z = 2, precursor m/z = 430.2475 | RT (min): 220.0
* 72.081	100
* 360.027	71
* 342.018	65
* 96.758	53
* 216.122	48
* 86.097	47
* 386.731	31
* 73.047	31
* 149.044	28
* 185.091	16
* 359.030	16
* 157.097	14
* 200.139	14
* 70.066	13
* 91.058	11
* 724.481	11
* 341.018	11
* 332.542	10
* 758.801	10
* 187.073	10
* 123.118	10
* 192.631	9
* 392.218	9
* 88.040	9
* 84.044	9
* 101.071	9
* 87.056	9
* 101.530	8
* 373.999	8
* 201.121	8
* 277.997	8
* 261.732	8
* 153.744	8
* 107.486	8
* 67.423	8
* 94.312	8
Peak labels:
- y4, 392.218
- y8^2+, 386.731
- b2, 185.091
- a2, 157.097
- immonium P, 70.066
- immonium V, 72.081
- immonium L/I, 86.097
Interpretation: SPVAITGSK
Assignment confidence: very likely, 90%
PTMs: none; Formula: C37H66N10O13; Intensity explained: 31%; Cleavages seen: 3 of 8; Measured neutral mass: 858.480 Da; Residues whose order the peaks leave open: V3-I5, T6-K9

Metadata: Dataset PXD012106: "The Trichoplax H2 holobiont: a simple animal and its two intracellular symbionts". Taxon: Trichoplax sp. H2. Experimental condition: material: whole animals. Protein cleavage by trypsin. Instrument: Q Exactive; fragmentation: HCD.